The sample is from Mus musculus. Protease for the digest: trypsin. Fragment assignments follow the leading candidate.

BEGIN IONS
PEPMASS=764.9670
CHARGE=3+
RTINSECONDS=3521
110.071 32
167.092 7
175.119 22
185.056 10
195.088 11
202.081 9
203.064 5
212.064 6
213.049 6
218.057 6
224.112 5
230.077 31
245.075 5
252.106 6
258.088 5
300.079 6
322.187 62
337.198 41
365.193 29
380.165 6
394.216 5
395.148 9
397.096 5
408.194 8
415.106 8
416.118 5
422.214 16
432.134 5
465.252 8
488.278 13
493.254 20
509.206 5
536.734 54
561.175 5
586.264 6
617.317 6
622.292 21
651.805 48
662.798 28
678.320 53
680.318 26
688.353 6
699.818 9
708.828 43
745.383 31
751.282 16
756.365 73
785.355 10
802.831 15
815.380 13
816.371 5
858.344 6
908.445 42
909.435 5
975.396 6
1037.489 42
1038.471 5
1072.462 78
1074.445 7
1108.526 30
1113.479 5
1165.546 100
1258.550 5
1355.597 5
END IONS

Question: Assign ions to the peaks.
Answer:
175.119: y1 +R
322.187: y2 +F
678.320: y6
815.380: y7 +H
408.194: y7 2+
975.396: y8 +C[Carbamidomethyl]
1072.462: y9 +P
536.734: y9 2+
586.264: y10 2+ +V
1258.550: y11 +S
802.831: y14 2+ +GC[Carbamidomethyl]E
230.077: b2 +DN
432.134: b4 +SD
561.175: b5 +E
858.344: y15-NH3 2+
212.064: b2-H2O
213.049: b2-NH3
300.079: b3-NH3
415.106: b4-NH3
202.081: a2
395.148: int PC[Carbamidomethyl]H
110.071: immonium H

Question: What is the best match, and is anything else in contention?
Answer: DNSDEQGC[Carbamidomethyl]ESVPC[Carbamidomethyl]HPSGDFR [high, 99%]

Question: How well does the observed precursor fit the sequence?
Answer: The calculated value is m/z 764.9675, and the resulting error is -0.7 ppm.